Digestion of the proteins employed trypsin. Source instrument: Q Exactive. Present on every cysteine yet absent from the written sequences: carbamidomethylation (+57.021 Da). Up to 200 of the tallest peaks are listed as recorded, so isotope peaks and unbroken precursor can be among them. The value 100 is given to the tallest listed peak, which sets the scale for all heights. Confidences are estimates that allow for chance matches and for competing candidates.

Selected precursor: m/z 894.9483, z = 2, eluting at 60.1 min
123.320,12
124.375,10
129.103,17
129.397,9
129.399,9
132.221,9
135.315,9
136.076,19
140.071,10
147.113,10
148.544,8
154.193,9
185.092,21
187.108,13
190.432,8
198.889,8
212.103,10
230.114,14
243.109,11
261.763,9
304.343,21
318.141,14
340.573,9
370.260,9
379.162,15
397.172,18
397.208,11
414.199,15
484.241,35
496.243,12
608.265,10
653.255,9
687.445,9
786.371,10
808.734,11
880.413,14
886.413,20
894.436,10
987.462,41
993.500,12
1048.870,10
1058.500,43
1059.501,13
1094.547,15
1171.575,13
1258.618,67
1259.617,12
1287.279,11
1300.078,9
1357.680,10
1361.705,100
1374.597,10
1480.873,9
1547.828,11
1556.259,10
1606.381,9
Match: QTTTVSLATSSVESYSK (confidence 99%)
Precursor mass error: +1.8 ppm
Bond coverage: 10 of 16
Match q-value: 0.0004
Observed mass: 1787.882 Da
Peak assignments: y1-H2O = 129.10 | Imm-Y = 136.08 | y1 = 147.11 | b2-H2O = 212.10 | b2 = 230.11 | y3 = 397.21 | b4-H2O = 414.20 | y4 = 484.24 | y8 = 886.41 | y9 = 987.46 | y10 = 1058.50 | y10 iso1 = 1059.50 | y11 = 1171.58 | y12 = 1258.62 | y12 iso1 = 1259.62 | y13 = 1357.68